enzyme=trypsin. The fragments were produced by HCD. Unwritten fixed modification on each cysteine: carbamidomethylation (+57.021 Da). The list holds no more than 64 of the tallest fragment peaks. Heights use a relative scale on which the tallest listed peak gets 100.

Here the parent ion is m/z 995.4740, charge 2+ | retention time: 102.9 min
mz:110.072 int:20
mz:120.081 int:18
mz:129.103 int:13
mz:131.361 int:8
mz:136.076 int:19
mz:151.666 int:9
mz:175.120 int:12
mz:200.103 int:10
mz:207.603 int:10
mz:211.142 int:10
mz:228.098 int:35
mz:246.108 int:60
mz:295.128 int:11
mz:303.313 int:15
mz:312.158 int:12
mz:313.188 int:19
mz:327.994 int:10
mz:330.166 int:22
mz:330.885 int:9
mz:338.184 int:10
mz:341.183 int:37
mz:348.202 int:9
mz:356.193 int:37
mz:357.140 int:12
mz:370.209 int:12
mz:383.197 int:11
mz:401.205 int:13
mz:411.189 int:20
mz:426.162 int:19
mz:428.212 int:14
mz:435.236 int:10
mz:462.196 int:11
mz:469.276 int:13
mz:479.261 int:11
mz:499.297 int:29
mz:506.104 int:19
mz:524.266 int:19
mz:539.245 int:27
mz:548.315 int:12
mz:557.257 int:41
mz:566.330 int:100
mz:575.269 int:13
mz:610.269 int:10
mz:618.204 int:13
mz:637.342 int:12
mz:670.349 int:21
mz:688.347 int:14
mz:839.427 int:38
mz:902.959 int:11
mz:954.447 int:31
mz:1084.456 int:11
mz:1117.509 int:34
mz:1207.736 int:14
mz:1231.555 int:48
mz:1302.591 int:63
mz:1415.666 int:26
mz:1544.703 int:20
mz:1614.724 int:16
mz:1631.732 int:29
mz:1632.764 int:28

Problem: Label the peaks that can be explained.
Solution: [(356.193, "y(3) +HSL"), (469.276, "y(4) +L"), (566.330, "y(5) +P"), (839.427, "y(8) +SGE"), (954.447, "y(9) +D"), (1117.509, "y(10) +Y"), (1231.555, "y(11) +N"), (1302.591, "y(12) +A"), (1415.666, "y(13) +L"), (1544.703, "y(14) +E"), (1631.732, "y(15) +S"), (246.108, "b(3) +SGT"), (575.269, "b(6) +ISE"), (688.347, "b(7) +L"), (338.184, "y(3)-H2O"), (548.315, "y(5)-H2O"), (1614.724, "y(15)-NH3"), (228.098, "b(3)-H2O"), (341.183, "b(4)-H2O"), (428.212, "b(5)-H2O"), (557.257, "b(6)-H2O"), (670.349, "b(7)-H2O"), (211.142, "int. PL"), (330.166, "int. ISE"), (348.202, "int. PLH"), (401.205, "int. SELA"), (435.236, "int. PLHS"), (110.072, "imm H"), (136.076, "imm Y")]

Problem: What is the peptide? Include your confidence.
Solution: SGTISELANYDSGEPLHSL
Estimated confidence: 99%

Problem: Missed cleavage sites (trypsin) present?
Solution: None.

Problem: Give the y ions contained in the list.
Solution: y3, y4, y5, y8, y9, y10, y11, y12, y13, y14 and y15.

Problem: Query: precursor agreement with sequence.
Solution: Expected m/z 995.4736; deviation +0.4 ppm.